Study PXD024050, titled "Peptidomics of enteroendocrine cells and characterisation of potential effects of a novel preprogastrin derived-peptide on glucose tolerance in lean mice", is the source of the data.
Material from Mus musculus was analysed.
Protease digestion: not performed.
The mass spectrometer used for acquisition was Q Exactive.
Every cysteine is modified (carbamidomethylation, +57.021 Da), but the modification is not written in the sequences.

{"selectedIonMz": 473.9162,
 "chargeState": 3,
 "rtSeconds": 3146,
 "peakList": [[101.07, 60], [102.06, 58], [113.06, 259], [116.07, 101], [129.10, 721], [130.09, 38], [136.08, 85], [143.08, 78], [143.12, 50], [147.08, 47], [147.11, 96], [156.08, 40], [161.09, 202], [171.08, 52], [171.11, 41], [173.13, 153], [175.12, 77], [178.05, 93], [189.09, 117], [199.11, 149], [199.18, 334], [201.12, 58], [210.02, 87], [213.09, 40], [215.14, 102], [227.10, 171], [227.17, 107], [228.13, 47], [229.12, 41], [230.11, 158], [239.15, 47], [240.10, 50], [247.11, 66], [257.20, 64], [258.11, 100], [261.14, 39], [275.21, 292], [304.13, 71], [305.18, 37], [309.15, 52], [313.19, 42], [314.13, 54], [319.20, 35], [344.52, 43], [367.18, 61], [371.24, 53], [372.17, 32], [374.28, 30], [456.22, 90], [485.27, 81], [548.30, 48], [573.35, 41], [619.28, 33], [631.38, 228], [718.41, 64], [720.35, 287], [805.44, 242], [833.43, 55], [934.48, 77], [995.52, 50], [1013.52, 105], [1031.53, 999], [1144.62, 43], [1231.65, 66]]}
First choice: TSSLPESSPSKTAK
How sure: very strong
Calculated mass: 1418.7253 Da
Explained intensity: 47%
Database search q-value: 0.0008
Organism: Mus musculus
Explained peaks: 147.11 -> y1, 319.20 -> y3, 631.38 -> y6, 718.41 -> y7, 805.44 -> y8, 934.48 -> y9, 1031.53 -> y10, 1144.62 -> y11, 1231.65 -> y12, 189.09 -> b2, 129.10 -> y1-H2O, 130.09 -> y1-NH3, 201.12 -> y2-NH3, 1013.52 -> y10-H2O, 171.08 -> b2-H2O, 258.11 -> b3-H2O, 161.09 -> a2, 313.19 -> internal PSK, 314.13 -> internal PES, 485.27 -> internal PSKTA, 102.06 -> immonium E